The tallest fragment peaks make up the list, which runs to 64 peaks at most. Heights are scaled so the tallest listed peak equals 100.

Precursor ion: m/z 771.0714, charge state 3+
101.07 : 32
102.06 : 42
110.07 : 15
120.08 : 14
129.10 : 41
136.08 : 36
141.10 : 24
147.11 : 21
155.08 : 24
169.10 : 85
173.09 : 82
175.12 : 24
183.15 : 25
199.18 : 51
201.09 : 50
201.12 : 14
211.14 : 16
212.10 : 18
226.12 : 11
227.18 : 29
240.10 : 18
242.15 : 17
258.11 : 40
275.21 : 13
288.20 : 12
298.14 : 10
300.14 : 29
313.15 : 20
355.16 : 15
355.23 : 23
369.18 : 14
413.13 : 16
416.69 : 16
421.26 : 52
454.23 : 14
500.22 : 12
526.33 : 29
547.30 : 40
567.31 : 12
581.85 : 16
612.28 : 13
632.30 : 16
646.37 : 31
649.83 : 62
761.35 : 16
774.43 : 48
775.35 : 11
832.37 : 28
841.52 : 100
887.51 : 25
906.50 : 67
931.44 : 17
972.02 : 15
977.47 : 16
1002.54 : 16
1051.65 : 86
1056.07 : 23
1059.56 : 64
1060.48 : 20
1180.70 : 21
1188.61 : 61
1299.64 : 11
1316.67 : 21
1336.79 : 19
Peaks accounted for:
* 101.07 = Q immonium
* 102.06 = E immonium
* 129.10 = y1-H2O
* 136.08 = Y immonium
* 147.11 = y1
* 173.09 = a2
* 201.09 = b2
* 275.21 = y2
* 298.14 = b3
* 300.14 = int. PAM
* 313.15 = int. PNT
* 355.16 = int. PQE
* 369.18 = b4
* 421.26 = y7(2+)
* 454.23 = int. PQEV
* 500.22 = b5
* 526.33 = y9(2+)
* 567.31 = int. PQEVL
* 581.85 = y10-H2O(2+)
* 612.28 = int. PAMPNT
* 632.30 = int. PNTYGV
* 841.52 = y7
* 906.50 = y16(2+)
* 972.02 = y17(2+)
* 1051.65 = y9
* 1056.07 = y19(2+)
* 1180.70 = y10
* 1336.79 = y12
Peptide call: AEPAMPNTYGVEPLPQEVLKK
How sure: 0.99
Also possible: none close
Mass error: -0.3 ppm
Matched intensity: 48%
Bonds covered: 10 of 20
Source protein: DNA replication licensing factor MCM2 (MCM2, P49736)
Location: 702-722
Species: Homo sapiens

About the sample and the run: The sample originates from Homo sapiens. Conditions of this sample: material: bladder tissue; method: LC-MS/MS, Q Exactive HF. The peptide ions were fragmented by HCD.